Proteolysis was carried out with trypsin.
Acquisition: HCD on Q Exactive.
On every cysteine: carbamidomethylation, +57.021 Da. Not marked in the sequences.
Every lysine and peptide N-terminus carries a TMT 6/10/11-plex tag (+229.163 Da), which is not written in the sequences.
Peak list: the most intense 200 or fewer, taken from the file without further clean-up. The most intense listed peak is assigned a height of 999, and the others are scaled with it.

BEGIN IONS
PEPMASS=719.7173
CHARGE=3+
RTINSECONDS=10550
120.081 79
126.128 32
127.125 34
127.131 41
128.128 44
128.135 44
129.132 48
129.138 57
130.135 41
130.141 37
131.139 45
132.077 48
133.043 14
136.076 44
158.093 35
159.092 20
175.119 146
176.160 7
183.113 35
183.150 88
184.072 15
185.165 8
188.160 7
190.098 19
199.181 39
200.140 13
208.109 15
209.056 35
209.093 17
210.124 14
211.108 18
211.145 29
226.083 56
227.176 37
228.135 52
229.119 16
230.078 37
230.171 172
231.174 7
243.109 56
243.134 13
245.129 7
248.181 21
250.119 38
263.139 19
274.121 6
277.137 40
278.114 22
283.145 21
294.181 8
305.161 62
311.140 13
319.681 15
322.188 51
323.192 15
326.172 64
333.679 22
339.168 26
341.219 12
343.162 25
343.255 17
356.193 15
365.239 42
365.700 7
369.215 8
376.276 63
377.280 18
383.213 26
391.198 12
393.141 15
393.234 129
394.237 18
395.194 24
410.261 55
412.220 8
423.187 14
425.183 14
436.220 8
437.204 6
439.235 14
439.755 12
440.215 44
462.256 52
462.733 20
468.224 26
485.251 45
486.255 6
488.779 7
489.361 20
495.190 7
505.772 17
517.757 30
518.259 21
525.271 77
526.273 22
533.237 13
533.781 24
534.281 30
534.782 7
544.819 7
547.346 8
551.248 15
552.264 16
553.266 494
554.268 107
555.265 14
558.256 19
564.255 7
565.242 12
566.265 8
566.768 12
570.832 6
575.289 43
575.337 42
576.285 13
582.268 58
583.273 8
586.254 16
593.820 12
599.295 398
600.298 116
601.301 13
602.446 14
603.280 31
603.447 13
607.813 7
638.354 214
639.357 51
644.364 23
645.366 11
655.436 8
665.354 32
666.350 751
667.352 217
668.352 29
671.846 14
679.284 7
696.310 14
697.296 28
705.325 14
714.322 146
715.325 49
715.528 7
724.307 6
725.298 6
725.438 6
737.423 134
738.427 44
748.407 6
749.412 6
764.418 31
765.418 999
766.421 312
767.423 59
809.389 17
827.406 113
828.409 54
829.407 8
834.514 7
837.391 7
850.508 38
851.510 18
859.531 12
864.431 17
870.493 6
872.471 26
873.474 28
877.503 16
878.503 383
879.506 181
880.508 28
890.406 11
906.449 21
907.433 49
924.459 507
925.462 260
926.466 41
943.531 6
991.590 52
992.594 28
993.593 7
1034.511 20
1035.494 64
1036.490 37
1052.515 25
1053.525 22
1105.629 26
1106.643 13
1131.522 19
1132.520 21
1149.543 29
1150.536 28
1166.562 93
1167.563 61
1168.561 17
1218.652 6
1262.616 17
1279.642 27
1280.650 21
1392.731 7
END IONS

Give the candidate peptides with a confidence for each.
YCLVILNQPLDNYFR [0.99]

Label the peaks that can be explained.
m/z 175.119: y1+
m/z 322.188: y2+
m/z 485.251: y3+
m/z 599.295: y4+
m/z 714.322: y5+
m/z 827.406: y6+
m/z 924.459: y7+
m/z 462.733: y7++
m/z 1052.515: y8+
m/z 1166.562: y9+
m/z 1279.642: y10+
m/z 1392.731: y11+
m/z 393.234: b1+
m/z 553.266: b2+
m/z 666.350: b3+
m/z 765.418: b4+
m/z 878.503: b5+
m/z 991.590: b6+
m/z 1105.629: b7+
m/z 158.093: y1-NH3+
m/z 305.161: y2-NH3+
m/z 468.224: y3-NH3+
m/z 582.268: y4-NH3+
m/z 696.310: y5-H2O+
m/z 697.296: y5-NH3+
m/z 809.389: y6-H2O+
m/z 906.449: y7-H2O+
m/z 907.433: y7-NH3+
m/z 1034.511: y8-H2O+
m/z 1035.494: y8-NH3+
m/z 517.757: y8-H2O++
m/z 1149.543: y9-NH3+
m/z 1262.616: y10-NH3+
m/z 365.239: a1+
m/z 525.271: a2+
m/z 638.354: a3+
m/z 737.423: a4+
m/z 850.508: a5+
m/z 183.150: PL-CO internal
m/z 199.181: IL-CO internal
m/z 200.140: LN-CO internal
m/z 211.145: PL internal
m/z 227.176: IL internal
m/z 228.135: LN internal
m/z 229.119: LD internal
m/z 230.078: DN internal
m/z 243.109: NQ internal
m/z 250.119: NY-CO internal
m/z 274.121: CL internal
m/z 278.114: NY internal
m/z 283.145: YF-CO internal
m/z 311.140: YF internal
m/z 326.172: PLD internal
m/z 341.219: ILN internal
m/z 343.162: LDN internal
m/z 356.193: LNQ internal
m/z 393.141: DNY internal
m/z 425.183: NYF internal
m/z 440.215: PLDN internal
m/z 603.280: PLDNY internal
m/z 120.081: immonium F
m/z 133.043: immonium C(cam)
m/z 136.076: immonium Y
m/z 230.171: whole tag
m/z 126.128: tag reporter
m/z 127.125: tag reporter
m/z 127.131: tag reporter
m/z 128.128: tag reporter
m/z 128.135: tag reporter
m/z 129.132: tag reporter
m/z 129.138: tag reporter
m/z 130.135: tag reporter
m/z 130.141: tag reporter
m/z 131.139: tag reporter
m/z 231.174: whole tag isotope
m/z 323.192: y2+ isotope
m/z 394.237: b1+ isotope
m/z 486.255: y3+ isotope
m/z 518.259: y8-H2O++ isotope
m/z 526.273: a2+ isotope
m/z 554.268: b2+ isotope
m/z 583.273: y4-NH3+ isotope
m/z 600.298: y4+ isotope
m/z 601.301: y4+ 2nd isotope
m/z 639.357: a3+ isotope
m/z 667.352: b3+ isotope
m/z 668.352: b3+ 2nd isotope
m/z 715.325: y5+ isotope
m/z 738.427: a4+ isotope
m/z 766.421: b4+ isotope
m/z 767.423: b4+ 2nd isotope
m/z 828.409: y6+ isotope
m/z 829.407: y6+ 2nd isotope
m/z 851.510: a5+ isotope
m/z 879.506: b5+ isotope
m/z 880.508: b5+ 2nd isotope
m/z 925.462: y7+ isotope
m/z 926.466: y7+ 2nd isotope
m/z 992.594: b6+ isotope
m/z 993.593: b6+ 2nd isotope
m/z 1036.490: y8-NH3+ isotope
m/z 1053.525: y8+ isotope
m/z 1167.563: y9+ isotope
m/z 1168.561: y9+ 2nd isotope
m/z 1280.650: y10+ isotope

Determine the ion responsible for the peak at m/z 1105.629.
m/z 1105.629: b7+, the first 7 residues (YCLVILN), charge 1+.

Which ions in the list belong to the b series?
b1, b2, b3, b4, b5, b6 and b7.

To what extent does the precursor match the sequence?
Theoretical m/z 719.7170; mass error +0.4 ppm.

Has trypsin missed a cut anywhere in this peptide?
There are none.